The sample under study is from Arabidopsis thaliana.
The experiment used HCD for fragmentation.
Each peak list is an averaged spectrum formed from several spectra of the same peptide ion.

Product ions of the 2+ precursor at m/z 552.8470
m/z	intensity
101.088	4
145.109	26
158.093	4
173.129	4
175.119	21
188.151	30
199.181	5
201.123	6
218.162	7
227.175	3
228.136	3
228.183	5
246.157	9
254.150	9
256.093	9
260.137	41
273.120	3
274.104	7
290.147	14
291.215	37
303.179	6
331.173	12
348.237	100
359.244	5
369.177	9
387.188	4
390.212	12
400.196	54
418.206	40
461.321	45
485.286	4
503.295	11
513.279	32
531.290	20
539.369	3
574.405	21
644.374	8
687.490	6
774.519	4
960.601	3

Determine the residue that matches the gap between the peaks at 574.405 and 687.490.
The residue matching the gap of 113.085 is leucine or isoleucine (L/I), residue mass 113.084.

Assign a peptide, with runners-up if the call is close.
(itraq4)-DASLLIGK(itraq4)
Probability: 99%
Runners-up: none

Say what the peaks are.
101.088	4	?
145.109	26	tag ion
158.093	4	?
173.129	4	int. SL-CO
175.119	21	?
188.151	30	?
199.181	5	int. LL-CO
201.123	6	int. SL
218.162	7	?
227.175	3	int. LL
228.136	3	?
228.183	5	?
246.157	9	?
254.150	9	?
256.093	9	?
260.137	41	b1
273.120	3	?
274.104	7	?
290.147	14	?
291.215	37	y1
303.179	6	a2
331.173	12	b2
348.237	100	y2
359.244	5	?
369.177	9	?
387.188	4	?
390.212	12	a3
400.196	54	b3-H2O
418.206	40	b3
461.321	45	y3
485.286	4	?
503.295	11	a4
513.279	32	b4-H2O
531.290	20	b4
539.369	3	?
574.405	21	y4
644.374	8	b5
687.490	6	y5
774.519	4	y6
960.601	3	?

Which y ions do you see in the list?
y1, y2, y3, y4, y5 and y6.

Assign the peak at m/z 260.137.
The signal at m/z 260.137 corresponds to b1, namely the first residue (D), charge 1+.

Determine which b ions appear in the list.
b1, b2, b3, b4 and b5.